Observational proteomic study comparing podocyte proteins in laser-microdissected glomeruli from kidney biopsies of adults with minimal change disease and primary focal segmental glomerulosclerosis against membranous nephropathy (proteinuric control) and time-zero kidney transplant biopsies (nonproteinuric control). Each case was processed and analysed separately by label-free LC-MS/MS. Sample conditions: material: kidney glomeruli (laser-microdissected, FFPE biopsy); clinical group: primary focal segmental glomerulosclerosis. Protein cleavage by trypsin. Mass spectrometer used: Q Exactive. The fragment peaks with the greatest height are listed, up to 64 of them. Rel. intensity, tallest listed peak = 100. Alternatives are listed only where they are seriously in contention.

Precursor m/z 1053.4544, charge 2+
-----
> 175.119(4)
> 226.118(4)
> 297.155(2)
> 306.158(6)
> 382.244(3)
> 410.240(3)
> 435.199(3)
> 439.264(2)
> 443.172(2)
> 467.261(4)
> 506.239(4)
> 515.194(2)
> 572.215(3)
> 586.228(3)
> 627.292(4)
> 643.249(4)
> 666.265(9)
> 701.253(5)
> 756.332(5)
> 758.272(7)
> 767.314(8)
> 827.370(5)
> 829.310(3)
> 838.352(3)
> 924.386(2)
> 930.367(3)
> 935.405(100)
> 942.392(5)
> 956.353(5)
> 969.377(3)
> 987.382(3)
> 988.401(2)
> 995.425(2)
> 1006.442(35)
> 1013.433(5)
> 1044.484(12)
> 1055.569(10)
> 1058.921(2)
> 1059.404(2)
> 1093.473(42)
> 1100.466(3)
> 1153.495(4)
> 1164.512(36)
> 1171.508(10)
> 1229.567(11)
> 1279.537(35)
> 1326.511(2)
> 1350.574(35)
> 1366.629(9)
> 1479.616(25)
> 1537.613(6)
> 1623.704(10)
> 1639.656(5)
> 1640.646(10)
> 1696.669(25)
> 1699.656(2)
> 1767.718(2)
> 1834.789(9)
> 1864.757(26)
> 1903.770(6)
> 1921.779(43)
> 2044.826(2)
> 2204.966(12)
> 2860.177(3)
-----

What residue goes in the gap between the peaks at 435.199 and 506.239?
The gap equals 71.040 and corresponds to alanine (A), which has a residue mass of 71.037.

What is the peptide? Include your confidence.
ALGPAGC[Carbamidomethyl]EADASAPATC[Carbamidomethyl]AEMR
How sure: 99%

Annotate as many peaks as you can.
ion	m/z
y1	175.119
internal-GPA	226.118
y2	306.158
a5	382.244
b5	410.240
y3	435.199
a6	439.264
b6	467.261
y4	506.239
internal-PAGC[Carbamidomethyl]E	515.194
internal-PAGC[Carbamidomethyl]EA	586.228
b7	627.292
y5	666.265
b8	756.332
y6	767.314
b9	827.370
y7	838.352
b10-H2O	924.386
y8	935.405
b10	942.392
b11-H2O	995.425
y9	1006.442
b11	1013.433
y10	1093.473
b12	1100.466
b13-H2O	1153.495
y11	1164.512
b13	1171.508
y12	1279.537
y13	1350.574
y14	1479.616
y15	1639.656
y15+i	1640.646
y16	1696.669
y17	1767.718
y18	1864.757
y19-H2O	1903.770
y19	1921.779